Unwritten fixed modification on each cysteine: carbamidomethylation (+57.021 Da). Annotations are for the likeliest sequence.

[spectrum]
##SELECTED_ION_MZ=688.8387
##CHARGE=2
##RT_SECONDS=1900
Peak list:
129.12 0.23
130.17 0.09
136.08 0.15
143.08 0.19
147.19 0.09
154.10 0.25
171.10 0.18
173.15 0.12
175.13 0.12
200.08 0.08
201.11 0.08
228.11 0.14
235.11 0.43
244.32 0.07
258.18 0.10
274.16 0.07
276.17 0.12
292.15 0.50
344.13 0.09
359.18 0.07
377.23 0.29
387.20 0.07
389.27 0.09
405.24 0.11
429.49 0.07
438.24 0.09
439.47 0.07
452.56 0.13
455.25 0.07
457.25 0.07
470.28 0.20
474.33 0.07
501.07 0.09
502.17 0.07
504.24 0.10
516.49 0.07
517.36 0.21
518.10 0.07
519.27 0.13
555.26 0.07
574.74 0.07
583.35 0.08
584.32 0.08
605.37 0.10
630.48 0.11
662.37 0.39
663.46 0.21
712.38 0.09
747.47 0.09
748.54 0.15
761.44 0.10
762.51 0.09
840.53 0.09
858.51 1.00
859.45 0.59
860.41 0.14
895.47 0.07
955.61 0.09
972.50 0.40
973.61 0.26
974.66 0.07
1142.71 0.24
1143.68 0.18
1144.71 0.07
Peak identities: 129.12 is y1-H2O | 147.19 is y1 | 235.11 is b2 | 258.18 is y2-H2O | 274.16 is b3-H2O | 276.17 is y2 | 292.15 is b3 | 377.23 is a4 | 387.20 is b4-H2O | 389.27 is y3 | 405.24 is b4 | 504.24 is y4 | 519.27 is b5 | 605.37 is y5 | 662.37 is y6 | 663.46 is y6 M+1 | 761.44 is y7 | 840.53 is y8-H2O | 858.51 is y8 | 859.45 is y8 M+1 | 972.50 is y9 | 973.61 is y9 M+1 | 1142.71 is y11 | 1143.68 is y11 M+1
Proposed sequence: SM[+15.9949]GLNPVGTDIEK
Assignment confidence: 99%
PTMs: oxidation on M2; Intensity explained: 59%; Bonds covered: 11 of 12; Protein match: EF-hand domain-containing protein (A0A913X7K1); Protein positions: 38-50; Taxon: Exaiptasia diaphana; Precursor neutral mass: 1375.663 Da; Order taken from the database: S1-M2

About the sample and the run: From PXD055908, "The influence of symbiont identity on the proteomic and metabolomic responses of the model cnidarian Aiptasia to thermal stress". Source species: Exaiptasia diaphana. Sample details: material: host tissue fraction (symbionts removed). Proteolysis: trypsin. The measurements used Orbitrap Fusion Lumos as the mass spectrometer and HCD for fragmentation. Fragment tolerance: 0.5 m/z.